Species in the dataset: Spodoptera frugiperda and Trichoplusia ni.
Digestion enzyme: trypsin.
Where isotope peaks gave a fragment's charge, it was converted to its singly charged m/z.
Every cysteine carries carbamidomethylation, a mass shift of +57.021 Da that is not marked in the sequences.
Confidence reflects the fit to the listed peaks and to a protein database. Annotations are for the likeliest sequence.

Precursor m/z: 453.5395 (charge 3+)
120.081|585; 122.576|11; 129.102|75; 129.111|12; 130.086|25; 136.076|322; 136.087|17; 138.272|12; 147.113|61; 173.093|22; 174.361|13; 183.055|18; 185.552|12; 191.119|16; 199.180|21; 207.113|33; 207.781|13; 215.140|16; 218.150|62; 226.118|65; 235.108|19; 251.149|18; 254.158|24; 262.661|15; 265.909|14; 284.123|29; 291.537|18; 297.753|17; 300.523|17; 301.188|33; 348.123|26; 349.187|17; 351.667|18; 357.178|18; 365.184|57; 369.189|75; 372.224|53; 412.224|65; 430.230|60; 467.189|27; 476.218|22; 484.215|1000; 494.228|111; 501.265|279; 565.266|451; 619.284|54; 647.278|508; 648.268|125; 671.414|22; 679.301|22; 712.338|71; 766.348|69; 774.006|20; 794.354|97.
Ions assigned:
120.081  imm F
129.102  y1-H2O
129.111  a1
130.086  y1-NH3
136.076  imm Y
147.113  y1
218.150  y2
254.158  b2
301.188  y3-CH4SO
348.123  int(AEM[Oxidation])
365.184  y3
369.189  b3
430.230  y4-CH4SO
467.189  b4-NH3
476.218  y4-H2O
484.215  b4
494.228  y4
501.265  y5-CH4SO
565.266  y5
619.284  a5
647.278  b5
712.338  y6
766.348  a6
794.354  b6
Putative IDs: {"RPDDYFAEM[Oxidation]AK": "almost certain"}
PTMs: oxidation on M9 | Share of listed intensity explained: 84% | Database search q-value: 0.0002 | Residues the ladder does not order: R1-P2